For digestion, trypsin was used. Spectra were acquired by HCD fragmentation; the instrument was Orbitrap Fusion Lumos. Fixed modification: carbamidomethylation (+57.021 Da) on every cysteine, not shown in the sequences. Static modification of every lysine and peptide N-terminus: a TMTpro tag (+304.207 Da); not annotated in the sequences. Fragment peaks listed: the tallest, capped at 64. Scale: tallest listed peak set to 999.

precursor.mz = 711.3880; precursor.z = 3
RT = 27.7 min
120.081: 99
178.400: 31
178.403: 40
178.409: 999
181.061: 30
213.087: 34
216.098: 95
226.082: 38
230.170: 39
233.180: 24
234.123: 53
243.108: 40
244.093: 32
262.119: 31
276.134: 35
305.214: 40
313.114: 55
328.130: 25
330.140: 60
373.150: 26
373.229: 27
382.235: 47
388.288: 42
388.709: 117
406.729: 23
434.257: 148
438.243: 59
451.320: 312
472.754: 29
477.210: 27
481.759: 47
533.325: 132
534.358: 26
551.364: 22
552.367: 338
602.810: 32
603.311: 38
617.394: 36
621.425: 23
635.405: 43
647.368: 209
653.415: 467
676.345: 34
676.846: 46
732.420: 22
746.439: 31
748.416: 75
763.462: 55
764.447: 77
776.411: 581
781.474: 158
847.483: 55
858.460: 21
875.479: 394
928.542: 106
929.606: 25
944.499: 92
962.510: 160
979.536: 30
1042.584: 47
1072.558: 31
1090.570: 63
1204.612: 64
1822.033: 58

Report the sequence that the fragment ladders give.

For the precursor at m/z 711.3880 in charge state 3+, the neutral mass is 2131.142 Da.

y series, reading in from the C-terminus, initial value water plus a proton (19.018):
y1 451.320: +432.302 = K(+304.21)
y2 552.367: +101.047 = T
y3 653.415: +101.048 = T
y4 781.474: +128.059 = Q
y5 928.542: +147.068 = F
y6 1042.584: +114.042 = N
From the last y ion up to MH+: 1089.57 = a gap that this step does not resolve

b-ion series, N-terminus onward, starting at 1.007 (a proton):
b1 434.257: +433.250 = E with the terminal +304.21
b2 533.325: +99.068 = V
b3 647.368: +114.043 = N
b4 776.411: +129.043 = E
b5 875.479: +99.068 = V
b6 962.510: +87.031 = S
b7 1090.570: +128.060 = Q
b8 1204.612: +114.042 = N

With a calculated mass of 2131.141 Da, EVNEVSQNFQTTK is the matched peptide.

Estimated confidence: 99%
Assignments: {"776.411": "b(4)", "653.415": "y(3)", "875.479": "b(5)", "552.367": "y(2)", "451.320": "y(1)", "647.368": "b(3)", "962.510": "b(6)", "781.474": "y(4)", "434.257": "b(1)", "533.325": "b(2)", "928.542": "y(5)", "120.081": "Imm-F", "216.098": "int. SQ", "944.499": "b(6)-H2O", "764.447": "y(4)-NH3", "748.416": "a(4)", "1204.612": "b(8)", "1090.570": "b(7)", "330.140": "int. SQN", "763.462": "y(4)-H2O", "847.483": "a(5)", "234.123": "int. NF-CO", "1042.584": "y(6)", "382.235": "y(4)-H2O 2+", "635.405": "y(3)-H2O", "243.108": "int. QN", "305.214": "intact tag", "226.082": "int. NE-H2O", "276.134": "int. FQ", "244.093": "int. NE", "262.119": "int. NF", "1072.558": "b(7)-H2O", "477.210": "int. SQNF", "534.358": "y(2)-H2O", "858.460": "b(5)-NH3"}